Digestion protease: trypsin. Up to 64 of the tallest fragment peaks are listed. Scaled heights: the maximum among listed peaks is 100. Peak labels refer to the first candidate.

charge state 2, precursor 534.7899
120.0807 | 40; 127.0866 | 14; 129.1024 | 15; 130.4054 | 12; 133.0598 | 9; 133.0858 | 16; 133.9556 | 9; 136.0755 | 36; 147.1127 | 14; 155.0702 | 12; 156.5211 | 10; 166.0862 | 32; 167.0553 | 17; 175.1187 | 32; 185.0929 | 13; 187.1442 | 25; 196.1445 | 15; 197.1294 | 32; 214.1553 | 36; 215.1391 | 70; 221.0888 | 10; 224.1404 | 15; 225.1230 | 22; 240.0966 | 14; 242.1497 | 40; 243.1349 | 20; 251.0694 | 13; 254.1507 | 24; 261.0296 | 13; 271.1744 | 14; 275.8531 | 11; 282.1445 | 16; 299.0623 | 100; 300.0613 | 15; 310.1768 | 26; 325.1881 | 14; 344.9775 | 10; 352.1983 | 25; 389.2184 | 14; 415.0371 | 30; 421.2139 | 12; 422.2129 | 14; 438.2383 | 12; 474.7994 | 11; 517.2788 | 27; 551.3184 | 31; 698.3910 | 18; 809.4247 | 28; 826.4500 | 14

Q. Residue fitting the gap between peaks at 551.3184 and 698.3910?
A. The observed gap, 147.0726, agrees with the residue mass of phenylalanine (F), 147.0684.

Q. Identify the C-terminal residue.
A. It is lysine (K).

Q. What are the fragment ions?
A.
147.1127 → y1
310.1768 → y2
438.2383 → y3
551.3184 → y4
698.3910 → y5
826.4500 → y6
243.1349 → b2
129.1024 → y1-H2O
421.2139 → y3-NH3
809.4247 → y6-NH3
225.1230 → b2-H2O
215.1391 → a2
389.2184 → int QFL
517.2788 → int QFLQ
120.0807 → F immonium
136.0755 → Y immonium

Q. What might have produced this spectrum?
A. LEQFLQYK
Conf.: high

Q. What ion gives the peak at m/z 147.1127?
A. At m/z 147.1127: y1, corresponding to the last residue (K), charge 1+.

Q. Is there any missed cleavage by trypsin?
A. Zero missed sites.

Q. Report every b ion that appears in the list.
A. b2.

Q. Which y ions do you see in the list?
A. y1, y2, y3, y4, y5 and y6.